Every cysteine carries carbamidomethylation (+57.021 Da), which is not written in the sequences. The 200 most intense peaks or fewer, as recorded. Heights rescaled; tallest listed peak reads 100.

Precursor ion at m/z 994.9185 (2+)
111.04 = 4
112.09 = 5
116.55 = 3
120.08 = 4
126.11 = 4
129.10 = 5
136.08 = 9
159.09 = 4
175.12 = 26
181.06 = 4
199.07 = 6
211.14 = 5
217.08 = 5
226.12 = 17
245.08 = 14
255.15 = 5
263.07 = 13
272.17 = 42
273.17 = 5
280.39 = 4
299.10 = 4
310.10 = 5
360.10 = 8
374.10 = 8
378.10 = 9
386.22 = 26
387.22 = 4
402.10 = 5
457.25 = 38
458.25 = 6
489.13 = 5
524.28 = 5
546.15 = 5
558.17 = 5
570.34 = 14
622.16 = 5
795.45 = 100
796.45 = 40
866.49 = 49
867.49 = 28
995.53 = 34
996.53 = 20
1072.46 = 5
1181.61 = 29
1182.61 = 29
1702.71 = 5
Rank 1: DEDM[+15.9949]DGEWEAPQIANPR 99%
Theoretical neutral mass: 1987.8218 Da; Error: +0.3 ppm; Share of listed intensity explained: 80%; Cleavages seen: 11 of 16; Protein's organism: Homo sapiens; Precursor neutral mass: 1987.822 Da
Peak annotations: {"175.12": "y1", "272.17": "y2", "386.22": "y3", "457.25": "y4", "570.34": "y5", "795.45": "y7", "866.49": "y8", "1181.61": "y10", "245.08": "b2", "360.10": "b3", "622.16": "b5", "255.15": "y2-NH3", "489.13": "b4-H2O", "558.17": "b5-CH4SO", "217.08": "a2", "226.12": "int(PQ)", "263.07": "int(DM[+15.9949])", "378.10": "int(DM[+15.9949]D)", "524.28": "int(PQIAN)", "112.09": "imm R-NH3", "159.09": "imm W", "273.17": "y2 13C", "387.22": "y3 13C", "458.25": "y4 13C", "796.45": "y7 13C", "867.49": "y8 13C", "1182.61": "y10 13C"}

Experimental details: Sample origin: Homo sapiens. The study characterises protein phosphorylation changes in human primary macrophages infected with influenza A virus (H3N2 Udorn) for 6 hours, compared with uninfected cells. Digested lysates were fractionated by strong cation exchange, and the fractions were phosphopeptide-enriched and analysed by LC-MS/MS. Sample details: material: primary macrophages; treatment: influenza A virus infection (H3N2 Udorn); time: 6 h; extract: phosphopeptide enrichment (iron affinity); method: Q Exactive positive DDA top10 HCD, 110 min gradient. For these spectra the fragmentation method was HCD.